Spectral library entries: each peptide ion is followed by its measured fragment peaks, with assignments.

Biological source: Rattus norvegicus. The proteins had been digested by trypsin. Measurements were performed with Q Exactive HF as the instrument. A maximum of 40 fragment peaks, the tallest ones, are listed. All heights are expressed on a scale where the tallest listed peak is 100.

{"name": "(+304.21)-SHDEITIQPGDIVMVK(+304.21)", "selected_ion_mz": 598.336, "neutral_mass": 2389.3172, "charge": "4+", "x": [110.071, 120.081, 155.082, 155.118, 203.121, 215.139, 230.170, 231.116, 270.109, 305.214, 343.198, 355.198, 380.157, 381.141, 383.193, 398.167, 451.320, 529.306, 534.357, 550.389, 644.332, 681.429, 745.379, 773.375, 780.497, 858.465, 886.459, 943.479, 969.496, 987.506, 1054.586, 1072.597, 1082.580, 1100.591, 1117.617, 1200.655, 1210.638, 1228.649, 1480.728, 1497.750], "rel": [4, 4, 3, 3, 11, 3, 6, 4, 46, 5, 3, 11, 7, 5, 8, 5, 63, 3, 5, 48, 13, 46, 5, 45, 13, 11, 43, 6, 100, 58, 5, 8, 36, 30, 15, 6, 4, 72, 3, 18], "label": ["imm H", "", "internal PG", "", "internal VM-28", "internal IT", "", "internal VM", "internal PGD", "tag ion", "internal TIQ", "", "", "", "internal PGDI", "internal QPGD", "y1", "b2", "", "y2", "b3", "y3", "a4", "b4", "y4", "a5", "b5", "", "b6-18", "b6", "", "a7", "b7-18", "b7", "", "a8", "b8-18", "b8", "b11-17", "b11"]}
Confidence: 0.99

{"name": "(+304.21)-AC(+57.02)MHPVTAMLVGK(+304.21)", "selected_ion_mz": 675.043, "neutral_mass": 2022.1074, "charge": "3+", "x": [110.071, 169.133, 197.128, 230.170, 280.165, 298.176, 305.214, 351.202, 369.213, 376.251, 451.319, 508.341, 536.282, 607.409, 613.337, 639.327, 667.322, 720.493, 776.386, 804.381, 851.533, 901.433, 922.570, 972.507, 1000.502, 1023.619, 1057.518, 1073.558, 1083.539, 1101.550, 1128.560, 1144.592, 1154.575, 1172.586, 1219.740, 1275.632, 1303.627, 1416.711, 1861.975, 1866.989], "rel": [32, 11, 6, 5, 7, 7, 4, 4, 10, 5, 9, 51, 17, 37, 3, 9, 44, 21, 54, 100, 13, 12, 10, 28, 28, 15, 4, 4, 36, 19, 5, 3, 34, 40, 6, 6, 22, 9, 5, 6], "label": ["imm H", "internal PV-28", "internal PV", "", "internal PVT-18", "internal PVT", "tag ion", "", "internal PVTA", "b1", "y1", "y2", "b2", "y3", "internal PVTAML", "a3", "b3", "y4", "a4", "b4", "y5", "b5", "y6", "a6", "b6", "y7", "", "a7", "b7-18", "b7", "", "a8", "b8-18", "b8", "y9", "a9", "b9", "b10", "", ""]}
Confidence: 0.99

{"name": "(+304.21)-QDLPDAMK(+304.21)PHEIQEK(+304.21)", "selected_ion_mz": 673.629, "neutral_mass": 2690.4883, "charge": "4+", "x": [207.124, 213.087, 235.119, 305.214, 364.161, 388.288, 433.273, 451.320, 548.300, 580.362, 635.387, 661.385, 691.393, 708.421, 821.505, 847.466, 873.462, 944.500, 950.548, 1029.540, 1075.540, 1087.607, 1092.568, 1097.596, 1184.660, 1351.720, 1479.848, 1507.842, 1741.954, 1819.037, 1843.000, 1870.996, 1875.000, 2031.117, 2377.245, 2381.256, 2517.351, 2530.356, 2535.371, 2690.492], "rel": [12, 10, 24, 18, 11, 20, 10, 20, 48, 23, 9, 49, 11, 29, 28, 22, 26, 18, 17, 8, 10, 16, 9, 10, 38, 12, 14, 100, 18, 14, 10, 24, 9, 21, 10, 9, 10, 17, 36, 25], "label": ["internal PH-28", "internal PD", "internal PH", "tag ion", "internal PHE", "", "b1", "y1", "b2", "y2", "internal AMK(+304.21)", "b3", "y3-17", "y3", "y4", "internal PDAMK(+304.21)", "b5", "b6", "y5", "", "b7", "y6", "", "", "y7", "", "a8", "b8", "b10", "y10", "a11", "b11", "", "y12", "", "", "", "", "", ""]}
Confidence: 0.99

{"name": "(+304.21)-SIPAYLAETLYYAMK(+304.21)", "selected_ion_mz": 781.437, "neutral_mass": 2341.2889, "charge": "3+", "x": [120.081, 136.076, 185.128, 201.087, 213.087, 230.170, 277.155, 284.124, 299.139, 305.214, 314.171, 348.257, 388.288, 392.246, 397.208, 451.320, 461.305, 487.321, 505.331, 566.348, 582.360, 602.383, 613.367, 653.397, 673.421, 686.416, 728.361, 808.488, 816.460, 823.484, 836.483, 949.568, 979.523, 1020.605, 1092.610, 1149.647, 1232.685, 1250.696, 1317.775, 1562.827], "rel": [5, 27, 2, 4, 3, 3, 2, 11, 3, 4, 2, 2, 2, 3, 4, 28, 3, 2, 18, 2, 25, 3, 2, 27, 38, 4, 2, 7, 26, 2, 100, 68, 19, 35, 3, 8, 20, 10, 2, 2], "label": ["", "imm Y", "internal LA", "internal AE", "", "", "internal YL", "", "", "tag ion", "internal LAE", "", "", "b1", "", "y1", "", "b2-18", "b2", "", "y2", "b3", "", "y3", "b4", "", "", "a5", "y4", "", "b5", "b6", "y5", "b7", "y6", "b8", "b9-18", "b9", "", ""]}
Confidence: 0.99

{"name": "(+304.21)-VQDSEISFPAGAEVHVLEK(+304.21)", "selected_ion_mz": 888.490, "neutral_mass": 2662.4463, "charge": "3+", "x": [110.071, 120.081, 209.139, 230.170, 237.134, 305.214, 404.282, 426.198, 451.320, 525.267, 580.362, 647.368, 662.325, 693.446, 734.401, 792.514, 828.453, 845.430, 863.442, 929.573, 976.527, 1028.641, 1045.548, 1063.559, 1182.632, 1192.617, 1210.627, 1220.629, 1285.743, 1402.738, 1453.833, 1600.902, 1635.818, 1687.934, 1734.886, 1871.944, 1971.012, 2503.319, 2507.334, 2663.455], "rel": [45, 30, 10, 12, 14, 11, 21, 21, 38, 10, 38, 27, 11, 100, 13, 58, 10, 10, 61, 68, 45, 17, 55, 51, 9, 62, 53, 12, 13, 11, 61, 10, 12, 11, 14, 38, 16, 25, 41, 69], "label": ["imm H", "imm F", "internal VH-28", "", "internal VH", "tag ion", "b1", "internal PAGAE", "y1", "internal PAGAEV", "y2", "b3", "", "y3", "b4", "y4", "", "b5-18", "b5", "y5", "b6", "y6", "b7-18", "b7", "a8", "b8-18", "b8", "", "y9", "", "y11", "y12", "b13", "y13", "b14", "b15", "b16", "", "", "parent"]}
Confidence: 0.99